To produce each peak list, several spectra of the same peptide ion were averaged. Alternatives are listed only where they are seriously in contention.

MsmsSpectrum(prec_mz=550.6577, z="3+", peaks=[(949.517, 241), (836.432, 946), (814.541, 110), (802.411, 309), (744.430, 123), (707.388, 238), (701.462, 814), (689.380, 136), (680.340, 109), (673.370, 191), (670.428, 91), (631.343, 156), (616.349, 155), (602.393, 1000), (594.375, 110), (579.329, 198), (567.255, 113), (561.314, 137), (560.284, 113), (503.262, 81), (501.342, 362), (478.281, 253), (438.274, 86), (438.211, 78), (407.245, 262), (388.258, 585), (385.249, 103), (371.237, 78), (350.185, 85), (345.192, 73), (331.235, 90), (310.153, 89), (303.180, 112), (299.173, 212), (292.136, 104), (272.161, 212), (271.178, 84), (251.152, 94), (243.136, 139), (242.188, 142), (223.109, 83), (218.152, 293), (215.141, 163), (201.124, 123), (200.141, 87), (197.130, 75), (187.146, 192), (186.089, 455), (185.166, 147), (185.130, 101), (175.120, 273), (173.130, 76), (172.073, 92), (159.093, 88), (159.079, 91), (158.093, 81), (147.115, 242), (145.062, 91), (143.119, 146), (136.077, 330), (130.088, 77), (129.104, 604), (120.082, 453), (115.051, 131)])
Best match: (cam)-VLHATQELVTLGLAK
Reliability: 55%
Lower-ranked matches: VLH(cam)ATQELVTLGLAK - 40%
Positional isomers that this scan does not fully resolve.
Organism: Escherichia coli
Explained peaks (top candidate):
129.104,a1
130.088,y1-NH3
147.115,y1
185.130,LA internal
187.146,TL-CO internal
197.130,TL-H2O internal
200.141,y2-H2O
201.124,y2-NH3
215.141,TL internal
218.152,y2
242.188,a2
243.136,EL internal
251.152,LH internal
272.161,TLG internal
310.153,HAT internal
331.235,y3
345.192,b6-H2O²⁺
371.237,VTLG internal
385.249,TLGL internal
388.258,y4
407.245,b3
438.211,HATQ internal
478.281,b4
501.342,y5
561.314,b5-H2O
579.329,b5
602.393,y6
689.380,b6-H2O
701.462,y7
707.388,b6
814.541,y8
836.432,b7
949.517,b8

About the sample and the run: Sample origin: Escherichia coli. Fragmentation was carried out by HCD.